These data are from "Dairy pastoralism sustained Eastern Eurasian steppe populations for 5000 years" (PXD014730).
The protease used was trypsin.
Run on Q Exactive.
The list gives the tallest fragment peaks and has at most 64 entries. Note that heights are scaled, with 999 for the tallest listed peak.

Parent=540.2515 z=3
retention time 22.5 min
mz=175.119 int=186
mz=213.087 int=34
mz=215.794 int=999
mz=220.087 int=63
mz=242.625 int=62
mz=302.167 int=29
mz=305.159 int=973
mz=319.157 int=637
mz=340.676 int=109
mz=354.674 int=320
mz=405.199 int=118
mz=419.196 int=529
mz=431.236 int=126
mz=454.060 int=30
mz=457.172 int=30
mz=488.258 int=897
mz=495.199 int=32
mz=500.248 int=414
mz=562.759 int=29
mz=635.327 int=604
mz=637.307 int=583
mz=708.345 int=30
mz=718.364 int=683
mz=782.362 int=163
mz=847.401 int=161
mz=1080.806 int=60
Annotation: 175.119 is y1 +R, 431.236 is y4 +AAN, 488.258 is y5 +G, 635.327 is y6 +F, 782.362 is y7 +M[Oxidation], 500.248 is b4, 637.307 is b5 +H, 319.157 is b5 2+, 708.345 is b6 +A, 354.674 is b6 2+, 419.196 is b7 2+ +E, 718.364 is y7-CH4SO, 847.401 is y8-CH4SO
Top candidate: VREDHAEM[Oxidation]FGAANR (0.99)
PTMs: oxidation on M8
Monoisotopic mass: 1617.7318 Da
Precursor mass error: +0.5 ppm
Matched intensity: 67%
Bonds covered: 8 of 13
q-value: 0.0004
Order taken from the database: V1-D4, A11-N13